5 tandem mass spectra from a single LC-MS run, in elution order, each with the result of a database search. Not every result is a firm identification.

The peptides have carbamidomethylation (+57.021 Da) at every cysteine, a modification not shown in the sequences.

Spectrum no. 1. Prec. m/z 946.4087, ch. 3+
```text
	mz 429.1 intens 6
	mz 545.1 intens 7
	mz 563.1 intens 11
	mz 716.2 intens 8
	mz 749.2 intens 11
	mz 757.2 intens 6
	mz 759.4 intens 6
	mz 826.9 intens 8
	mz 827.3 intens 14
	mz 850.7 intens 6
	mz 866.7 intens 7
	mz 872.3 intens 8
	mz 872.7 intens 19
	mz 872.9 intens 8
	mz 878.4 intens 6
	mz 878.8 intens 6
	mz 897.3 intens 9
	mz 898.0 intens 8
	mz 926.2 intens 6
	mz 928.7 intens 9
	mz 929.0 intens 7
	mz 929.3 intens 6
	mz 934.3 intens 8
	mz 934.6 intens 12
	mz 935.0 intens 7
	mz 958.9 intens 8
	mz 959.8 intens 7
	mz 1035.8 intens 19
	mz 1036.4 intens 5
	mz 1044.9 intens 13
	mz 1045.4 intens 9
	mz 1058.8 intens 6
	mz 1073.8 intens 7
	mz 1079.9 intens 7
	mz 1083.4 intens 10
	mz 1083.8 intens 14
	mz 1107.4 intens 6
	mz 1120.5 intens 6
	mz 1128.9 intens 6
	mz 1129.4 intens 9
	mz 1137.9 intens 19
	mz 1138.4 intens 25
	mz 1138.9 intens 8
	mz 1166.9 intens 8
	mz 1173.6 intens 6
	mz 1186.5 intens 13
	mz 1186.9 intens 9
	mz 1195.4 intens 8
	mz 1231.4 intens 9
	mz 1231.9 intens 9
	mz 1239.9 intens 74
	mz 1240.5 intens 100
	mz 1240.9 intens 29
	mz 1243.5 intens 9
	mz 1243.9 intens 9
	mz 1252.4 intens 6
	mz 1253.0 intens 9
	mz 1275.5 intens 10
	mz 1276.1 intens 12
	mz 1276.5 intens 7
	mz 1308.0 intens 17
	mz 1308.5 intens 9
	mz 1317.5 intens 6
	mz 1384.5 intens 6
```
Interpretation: EGTAPSEN[+0.9840]GETKAEEAQKTESVDNEGE
Reliability: 80%
Next best: EGTAPSENGETKAEEAQ[+0.9840]KTESVDNEGE (prob. 5%)
Too few site-determining ions to place the modification firmly.
Assigned peaks (top candidate): y5-H2O at 545.1; y5 at 563.1; y7 at 749.2; y23³⁺ or b9-NH3 at 827.3; y8 at 878.4; b20²⁺ at 1044.9; y20²⁺ at 1083.8; y10 at 1107.4; b22²⁺ at 1138.4; b23-H2O²⁺ at 1186.5; b23²⁺ at 1195.4; y23²⁺ at 1240.5; b24²⁺ at 1253.0; y24²⁺ at 1275.5; b25-H2O²⁺ at 1308.0; b14-H2O at 1384.5

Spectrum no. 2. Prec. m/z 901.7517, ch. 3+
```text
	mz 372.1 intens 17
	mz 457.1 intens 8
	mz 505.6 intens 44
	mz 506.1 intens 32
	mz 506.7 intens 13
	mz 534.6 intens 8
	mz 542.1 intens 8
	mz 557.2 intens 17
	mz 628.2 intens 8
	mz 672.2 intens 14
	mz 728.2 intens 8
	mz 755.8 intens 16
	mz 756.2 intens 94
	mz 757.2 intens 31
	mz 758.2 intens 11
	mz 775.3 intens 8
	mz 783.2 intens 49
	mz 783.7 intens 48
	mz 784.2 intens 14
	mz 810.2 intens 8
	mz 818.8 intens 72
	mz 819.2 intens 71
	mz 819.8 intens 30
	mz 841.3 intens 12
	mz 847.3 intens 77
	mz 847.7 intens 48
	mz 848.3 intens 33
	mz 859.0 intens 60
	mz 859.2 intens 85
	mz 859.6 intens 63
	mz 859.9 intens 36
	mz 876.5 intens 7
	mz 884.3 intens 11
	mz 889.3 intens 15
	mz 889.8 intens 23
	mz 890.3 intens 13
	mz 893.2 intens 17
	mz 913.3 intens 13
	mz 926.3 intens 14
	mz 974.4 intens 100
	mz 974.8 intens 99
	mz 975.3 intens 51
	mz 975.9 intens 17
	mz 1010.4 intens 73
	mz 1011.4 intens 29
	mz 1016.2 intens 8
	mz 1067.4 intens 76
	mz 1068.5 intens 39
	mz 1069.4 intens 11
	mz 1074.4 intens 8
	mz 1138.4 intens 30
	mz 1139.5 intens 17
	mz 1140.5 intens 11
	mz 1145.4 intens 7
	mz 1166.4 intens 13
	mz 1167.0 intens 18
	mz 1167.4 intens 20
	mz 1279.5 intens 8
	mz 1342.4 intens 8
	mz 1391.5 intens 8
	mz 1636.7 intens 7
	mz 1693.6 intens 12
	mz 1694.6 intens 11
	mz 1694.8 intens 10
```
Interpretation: GAP[+15.9949]GDRGEP[+15.9949]GPP[+15.9949]GPAGFAGPP[+15.9949]GADGQPGAK
Reliability: 70%
Next best: something else (prob. 30%)
Assigned peaks: y4 at 372.1; y10²⁺ at 457.1; y11²⁺ at 505.6; y12²⁺ at 534.6; a6 at 542.1; y6 at 557.2; y7 at 672.2; a8 at 728.2; y17²⁺ at 755.8; b8 at 756.2; b8+i at 757.2; y18-H2O²⁺ at 775.3; b17²⁺ at 783.2; b18-NH3²⁺ or b18-H2O²⁺ at 810.2; b18²⁺ at 818.8; y19²⁺ or a9 at 841.3; b19²⁺ at 847.3; y28³⁺ at 859.2; y20²⁺ at 889.8; y10 at 913.3; b10 at 926.3; y22²⁺ at 974.4; y11 at 1010.4; y11+i at 1011.4; b23²⁺ at 1016.2; y12 at 1067.4; y12+i at 1068.5; b24²⁺ at 1074.4; y13 at 1138.4; y13+i at 1139.5; y25²⁺ at 1145.4; b26²⁺ at 1167.0; y15 at 1342.4; b18 at 1636.7; b19 at 1693.6; b19+i at 1694.6

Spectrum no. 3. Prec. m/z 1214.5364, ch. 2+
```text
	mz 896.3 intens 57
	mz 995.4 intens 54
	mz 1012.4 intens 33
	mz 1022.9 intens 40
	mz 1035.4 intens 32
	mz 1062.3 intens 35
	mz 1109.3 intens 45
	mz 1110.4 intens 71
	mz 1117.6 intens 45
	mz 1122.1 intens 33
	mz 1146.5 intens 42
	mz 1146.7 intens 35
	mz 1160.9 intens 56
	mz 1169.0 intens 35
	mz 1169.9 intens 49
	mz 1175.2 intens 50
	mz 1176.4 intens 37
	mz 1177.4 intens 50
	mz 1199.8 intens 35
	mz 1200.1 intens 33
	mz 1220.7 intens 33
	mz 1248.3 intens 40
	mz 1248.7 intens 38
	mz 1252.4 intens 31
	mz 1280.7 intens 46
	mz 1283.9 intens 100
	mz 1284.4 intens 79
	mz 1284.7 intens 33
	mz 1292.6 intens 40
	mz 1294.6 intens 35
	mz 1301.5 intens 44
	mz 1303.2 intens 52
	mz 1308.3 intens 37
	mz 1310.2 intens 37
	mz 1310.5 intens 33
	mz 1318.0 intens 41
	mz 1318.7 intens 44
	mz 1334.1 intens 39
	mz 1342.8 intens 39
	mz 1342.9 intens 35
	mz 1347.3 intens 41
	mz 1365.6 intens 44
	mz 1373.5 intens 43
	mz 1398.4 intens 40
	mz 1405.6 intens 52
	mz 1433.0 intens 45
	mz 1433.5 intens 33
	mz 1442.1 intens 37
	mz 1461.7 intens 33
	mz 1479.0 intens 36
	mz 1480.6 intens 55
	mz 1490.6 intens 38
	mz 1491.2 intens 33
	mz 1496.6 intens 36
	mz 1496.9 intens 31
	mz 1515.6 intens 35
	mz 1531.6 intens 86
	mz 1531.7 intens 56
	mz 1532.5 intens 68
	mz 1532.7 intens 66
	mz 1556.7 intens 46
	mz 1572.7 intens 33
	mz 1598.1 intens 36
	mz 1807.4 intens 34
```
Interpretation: VYINYYDMNAAN[+0.9840]VGWNNSTFA
Reliability: 30%
Next best: VYIN[+0.9840]YYDMNAANVGWNNSTFA (prob. 25%); VYINYYDMN[+0.9840]AANVGWNNSTFA (prob. 25%); something else (prob. 20%)
Too few site-determining ions to place the modification firmly.
Assigned peaks (top candidate): y8 at 896.3; y9 at 995.4; b8 at 1062.3; y10 at 1110.4; y12 at 1252.4; b12 at 1433.5

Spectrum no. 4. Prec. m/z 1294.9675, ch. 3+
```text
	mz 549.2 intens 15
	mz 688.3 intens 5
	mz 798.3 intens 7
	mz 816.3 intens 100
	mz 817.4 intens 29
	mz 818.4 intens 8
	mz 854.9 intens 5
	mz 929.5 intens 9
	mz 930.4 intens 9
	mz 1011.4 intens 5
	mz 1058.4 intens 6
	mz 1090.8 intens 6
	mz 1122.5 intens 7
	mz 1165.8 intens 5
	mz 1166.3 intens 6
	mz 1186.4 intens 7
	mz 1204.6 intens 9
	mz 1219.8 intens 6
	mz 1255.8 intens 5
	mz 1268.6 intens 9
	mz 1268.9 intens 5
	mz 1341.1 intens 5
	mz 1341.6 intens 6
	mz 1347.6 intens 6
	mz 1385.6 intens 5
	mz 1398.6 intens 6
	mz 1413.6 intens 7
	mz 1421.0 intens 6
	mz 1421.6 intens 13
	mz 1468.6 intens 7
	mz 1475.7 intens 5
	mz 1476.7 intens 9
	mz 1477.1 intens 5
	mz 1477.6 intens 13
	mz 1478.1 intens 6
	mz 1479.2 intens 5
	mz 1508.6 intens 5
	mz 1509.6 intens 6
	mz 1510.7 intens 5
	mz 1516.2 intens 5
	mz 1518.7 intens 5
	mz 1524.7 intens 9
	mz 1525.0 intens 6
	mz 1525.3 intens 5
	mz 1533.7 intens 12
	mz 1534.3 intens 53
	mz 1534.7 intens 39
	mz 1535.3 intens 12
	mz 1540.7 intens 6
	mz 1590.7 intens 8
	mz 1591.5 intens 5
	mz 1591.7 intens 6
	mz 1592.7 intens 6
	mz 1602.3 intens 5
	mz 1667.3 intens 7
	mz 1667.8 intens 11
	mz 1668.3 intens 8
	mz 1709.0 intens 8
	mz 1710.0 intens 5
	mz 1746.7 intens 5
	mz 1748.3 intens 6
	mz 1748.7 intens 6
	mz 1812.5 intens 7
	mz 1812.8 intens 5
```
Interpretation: ILCPGGEGFRPNPITVILEDIDECQELPGLCQGGK isolated at M+1
Reliability: 30%
Next best: ILCPGGEGFRPN[+0.9840]PITVILEDIDECQELPGLCQGGK (prob. 5%); something else (prob. 65%)
Assigned peaks (top candidate): y5 at 549.2; y8 at 816.3; y8+i at 817.4; b16²⁺ at 854.9; y9 at 929.5; y10 at 1058.4; y11 at 1186.4; b22²⁺ at 1204.6; b23²⁺ at 1268.6; y13 at 1475.7; y26²⁺ at 1476.7; b26²⁺ at 1477.6; b14 at 1508.6; b27-H2O²⁺ at 1524.7; b27²⁺ at 1533.7; y27-H2O²⁺ at 1540.7; y14 at 1590.7; y14+i at 1591.5; b30²⁺ at 1667.8; b16 at 1709.0; b16+i at 1710.0; y32²⁺ at 1748.3

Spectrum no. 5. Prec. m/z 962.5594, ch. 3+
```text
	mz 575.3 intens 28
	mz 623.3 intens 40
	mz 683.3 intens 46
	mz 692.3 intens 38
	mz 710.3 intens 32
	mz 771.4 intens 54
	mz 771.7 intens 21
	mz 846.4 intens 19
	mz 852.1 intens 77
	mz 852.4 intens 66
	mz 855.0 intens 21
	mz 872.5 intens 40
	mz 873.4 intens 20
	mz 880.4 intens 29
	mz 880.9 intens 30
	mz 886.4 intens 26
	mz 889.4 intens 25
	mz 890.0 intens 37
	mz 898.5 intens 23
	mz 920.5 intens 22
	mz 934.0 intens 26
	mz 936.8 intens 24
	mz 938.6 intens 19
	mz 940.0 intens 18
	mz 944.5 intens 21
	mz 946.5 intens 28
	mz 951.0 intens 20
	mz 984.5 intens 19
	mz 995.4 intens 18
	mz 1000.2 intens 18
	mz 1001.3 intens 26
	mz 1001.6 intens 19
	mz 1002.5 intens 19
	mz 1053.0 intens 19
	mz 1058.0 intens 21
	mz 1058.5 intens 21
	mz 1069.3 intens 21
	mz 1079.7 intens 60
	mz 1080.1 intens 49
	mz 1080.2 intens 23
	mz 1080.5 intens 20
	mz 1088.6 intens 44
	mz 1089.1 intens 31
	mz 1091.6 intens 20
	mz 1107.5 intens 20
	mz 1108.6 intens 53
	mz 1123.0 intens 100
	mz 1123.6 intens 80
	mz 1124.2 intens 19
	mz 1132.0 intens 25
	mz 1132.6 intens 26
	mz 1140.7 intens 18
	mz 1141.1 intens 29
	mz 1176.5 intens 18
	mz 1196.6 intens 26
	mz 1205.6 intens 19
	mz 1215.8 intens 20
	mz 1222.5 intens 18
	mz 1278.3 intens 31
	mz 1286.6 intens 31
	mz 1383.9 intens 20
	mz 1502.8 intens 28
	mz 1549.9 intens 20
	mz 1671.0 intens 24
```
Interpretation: SLLPVLSPTSLPSPLPATLETPVPAFLK
Reliability: 90%
Mass error: -0.1 ppm | Bond coverage: 12 of 27
Assigned peaks: y5 at 575.3; b6 at 623.3; y13²⁺ or b7-H2O at 692.3; b7 at 710.3; y7 at 771.4; y8 at 872.5; y8+i at 873.4; a9 or y17-H2O²⁺ at 880.4; b18²⁺ at 886.4; y17²⁺ at 890.0; b19-H2O²⁺ at 934.0; y18²⁺ at 946.5; y9-NH3 at 984.5; b10 at 995.4; y9 at 1001.6; b21²⁺ at 1058.0; y21²⁺ at 1088.6; b11 at 1108.6; y22²⁺ at 1132.6; b12 at 1205.6; y12 or y25²⁺ at 1286.6; b15 at 1502.8; b17 at 1671.0

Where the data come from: Sample: Homo sapiens. Recorded for this sample: material: dental pulp. Protein cleavage by trypsin. Peptides were fragmented with CID and the spectra were recorded on LTQ Orbitrap Elite. The fragment scans are low resolution (about ±0.5 m/z).